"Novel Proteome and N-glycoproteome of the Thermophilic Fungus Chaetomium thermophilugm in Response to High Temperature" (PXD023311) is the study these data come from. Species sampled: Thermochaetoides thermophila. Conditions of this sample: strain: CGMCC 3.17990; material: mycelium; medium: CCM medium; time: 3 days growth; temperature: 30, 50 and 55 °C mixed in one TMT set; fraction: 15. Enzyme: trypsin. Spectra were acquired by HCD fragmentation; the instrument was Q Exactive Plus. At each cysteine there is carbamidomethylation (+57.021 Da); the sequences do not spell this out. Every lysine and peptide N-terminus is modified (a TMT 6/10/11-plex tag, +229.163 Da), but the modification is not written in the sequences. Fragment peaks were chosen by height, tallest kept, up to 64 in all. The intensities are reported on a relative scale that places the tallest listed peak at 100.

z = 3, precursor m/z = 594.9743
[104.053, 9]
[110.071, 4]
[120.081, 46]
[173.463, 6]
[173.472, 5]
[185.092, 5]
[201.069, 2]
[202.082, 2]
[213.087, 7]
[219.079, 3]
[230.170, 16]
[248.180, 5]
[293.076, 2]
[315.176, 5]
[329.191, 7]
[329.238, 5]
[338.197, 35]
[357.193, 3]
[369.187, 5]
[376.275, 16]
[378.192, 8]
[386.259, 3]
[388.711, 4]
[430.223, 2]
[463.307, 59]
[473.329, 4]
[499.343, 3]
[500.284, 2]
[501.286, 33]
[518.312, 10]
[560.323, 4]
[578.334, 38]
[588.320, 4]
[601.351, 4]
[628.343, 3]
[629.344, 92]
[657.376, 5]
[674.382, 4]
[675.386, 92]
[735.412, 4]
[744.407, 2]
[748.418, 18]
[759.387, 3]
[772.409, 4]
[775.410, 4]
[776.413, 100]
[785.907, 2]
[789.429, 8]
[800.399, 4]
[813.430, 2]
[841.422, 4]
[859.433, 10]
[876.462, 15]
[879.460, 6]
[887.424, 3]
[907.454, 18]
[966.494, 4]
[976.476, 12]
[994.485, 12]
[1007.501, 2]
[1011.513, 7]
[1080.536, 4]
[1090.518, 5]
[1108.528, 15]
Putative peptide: VGDQFMSNPDSK
ID confidence: 99%
Theoretical neutral mass: 1781.9024 Da
Matched intensity: 87%
Bond coverage: 11 of 11
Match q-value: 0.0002
From protein: Pyrroloquinoline quinone-dependent pyranose dehydrogenase beta-propeller domain-containing protein (CTHT_0041120, G0SA61)
Residues: 339-350
Protein's organism: Chaetomium thermophilum
Precursor neutral mass: 1781.901 Da
Order not shown by the fragments: none
Fragment matches:
mz,ion
776.41,b5
675.39,y4
629.34,b4
463.31,y2
120.08,Imm-F
578.33,y3
338.20,y4++
501.29,b3
748.42,a5
907.45,b6
230.17,intact tag
376.28,y1
1108.53,b8
876.46,y6
976.48,b7-H2O
994.49,b7
859.43,y6-NH3
104.05,Imm-M
789.43,y5
329.19,y4-H2O++
213.09,internal-PD
879.46,a6
657.38,y4-H2O
185.09,internal-PD-CO
329.24,b1
1090.52,b8-H2O
601.35,a4
1080.54,a8
772.41,y5-NH3
560.32,y3-H2O
966.49,a7
759.39,b5-NH3
386.26,b2
219.08,internal-MS
201.07,internal-MS-H2O
430.22,y6-NH3++
202.08,internal-SN
1007.50,y7